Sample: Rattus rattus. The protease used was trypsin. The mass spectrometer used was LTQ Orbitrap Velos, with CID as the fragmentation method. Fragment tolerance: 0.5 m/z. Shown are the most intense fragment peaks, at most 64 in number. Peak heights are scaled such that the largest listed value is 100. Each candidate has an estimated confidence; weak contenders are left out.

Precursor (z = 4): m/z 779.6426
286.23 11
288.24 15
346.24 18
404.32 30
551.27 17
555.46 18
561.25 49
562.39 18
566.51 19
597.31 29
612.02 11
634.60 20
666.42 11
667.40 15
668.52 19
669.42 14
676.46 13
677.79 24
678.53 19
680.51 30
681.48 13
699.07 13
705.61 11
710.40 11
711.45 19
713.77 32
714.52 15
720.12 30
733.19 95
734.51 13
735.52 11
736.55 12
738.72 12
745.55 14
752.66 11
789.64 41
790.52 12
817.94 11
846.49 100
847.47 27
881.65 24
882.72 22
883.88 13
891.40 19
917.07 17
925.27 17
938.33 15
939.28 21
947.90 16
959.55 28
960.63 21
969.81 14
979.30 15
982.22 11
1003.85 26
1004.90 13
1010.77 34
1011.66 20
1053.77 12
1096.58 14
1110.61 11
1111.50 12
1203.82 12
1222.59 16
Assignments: 597.31 [y4]; 710.40 [y5 +I]; 1010.77 [y8 +NGE]; 1111.50 [y9 +T]; 713.77 [y12++ +ASR]; 1222.59 [b9]; 733.19 [b11++ +IE]; 789.64 [b12++ +I]; 881.65 [b14++ +LA]; 925.27 [b15++ +S]; 1053.77 [b17++ +RT]; 1110.61 [b18++ +N]; 1203.82 [b20++ +GE]; 1011.66 [y8 M+1]
Assignment: [iTRAQ8plex]-GAGTDENC[Carbamidomethyl]LIEILASRTNGEIFQM[Oxidation]R (very high, 99%)
Mods: an iTRAQ 8-plex tag on the N-terminus, carbamidomethylation on C8 and oxidation on M24
Matched intensity: 28%
Bond coverage: 11 of 24
Neutral mass: 3114.541 Da